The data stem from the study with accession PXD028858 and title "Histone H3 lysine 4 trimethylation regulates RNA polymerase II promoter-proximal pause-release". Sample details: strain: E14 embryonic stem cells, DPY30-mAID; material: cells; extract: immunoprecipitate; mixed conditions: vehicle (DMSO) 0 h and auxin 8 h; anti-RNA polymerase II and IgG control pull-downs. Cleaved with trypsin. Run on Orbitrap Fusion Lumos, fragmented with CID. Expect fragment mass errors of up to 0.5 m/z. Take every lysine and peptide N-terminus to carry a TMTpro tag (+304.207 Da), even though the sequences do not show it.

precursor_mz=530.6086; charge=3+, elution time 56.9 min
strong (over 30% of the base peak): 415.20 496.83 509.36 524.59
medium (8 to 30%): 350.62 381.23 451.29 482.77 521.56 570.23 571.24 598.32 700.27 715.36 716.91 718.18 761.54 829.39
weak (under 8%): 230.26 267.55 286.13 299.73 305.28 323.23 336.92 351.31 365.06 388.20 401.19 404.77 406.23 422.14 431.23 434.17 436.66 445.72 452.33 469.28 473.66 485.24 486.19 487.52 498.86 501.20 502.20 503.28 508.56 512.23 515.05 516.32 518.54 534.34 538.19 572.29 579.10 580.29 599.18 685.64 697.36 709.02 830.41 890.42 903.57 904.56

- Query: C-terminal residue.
  K, that is, lysine.

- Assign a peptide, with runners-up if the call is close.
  {"EHEEYM[Oxidation]K": 0.99}

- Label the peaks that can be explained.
  m/z 286.13: b2²⁺
m/z 350.62: b3²⁺
m/z 381.23: y3²⁺
m/z 415.20: b4²⁺
m/z 445.72: y4²⁺
m/z 451.29: y1
m/z 452.33: y1 isotope
m/z 496.83: b5²⁺
m/z 524.59: prec-H2O³⁺
m/z 598.32: y2
m/z 599.18: y2 isotope
m/z 700.27: b3
m/z 761.54: y3
m/z 829.39: b4
m/z 830.41: b4 isotope
m/z 890.42: y4

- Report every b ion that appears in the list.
  b2, b3, b4 and b5.

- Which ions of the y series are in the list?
  y1, y2, y3 and y4.

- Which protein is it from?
  Protein-L-isoaspartate O-methyltransferase domain-containing protein 2 (Pcmtd2, Q8BHD8), residues 172 to 178.